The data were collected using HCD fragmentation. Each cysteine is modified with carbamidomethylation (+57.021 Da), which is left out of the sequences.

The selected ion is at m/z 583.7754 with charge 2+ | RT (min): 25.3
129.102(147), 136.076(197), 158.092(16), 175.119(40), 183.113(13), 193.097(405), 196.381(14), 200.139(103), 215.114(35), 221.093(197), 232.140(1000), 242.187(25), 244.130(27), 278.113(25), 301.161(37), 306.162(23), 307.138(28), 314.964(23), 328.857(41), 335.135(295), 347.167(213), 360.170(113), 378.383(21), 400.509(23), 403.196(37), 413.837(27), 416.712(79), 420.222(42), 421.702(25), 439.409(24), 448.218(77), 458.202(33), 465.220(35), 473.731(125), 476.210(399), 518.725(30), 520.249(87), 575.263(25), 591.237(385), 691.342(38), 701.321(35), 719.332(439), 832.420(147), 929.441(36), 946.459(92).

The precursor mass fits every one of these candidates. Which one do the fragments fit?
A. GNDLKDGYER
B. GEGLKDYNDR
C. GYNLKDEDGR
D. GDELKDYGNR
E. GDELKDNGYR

The answer is GYNLKDEDGR, option C.

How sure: 99%
Ions assigned:
ion	m/z
y2	232.14
y6	719.33
a2	193.10
y4	476.21
y5	591.24
b3	335.14
y3	347.17
imm. Y	136.08
b2	221.09
y7	832.42
y8++	473.73
y6++	360.17
y8	946.46
y7++	416.71
b4	448.22
a4	420.22
y1	175.12
b6	691.34
y8-NH3	929.44
y8-NH3++	465.22
y6-H2O	701.32
y2-NH3	215.11
y4-H2O	458.20
a3	307.14
int. KD	244.13
parent-NH3++	575.26
int. LK	242.19
int. YN	278.11
y1-NH3	158.09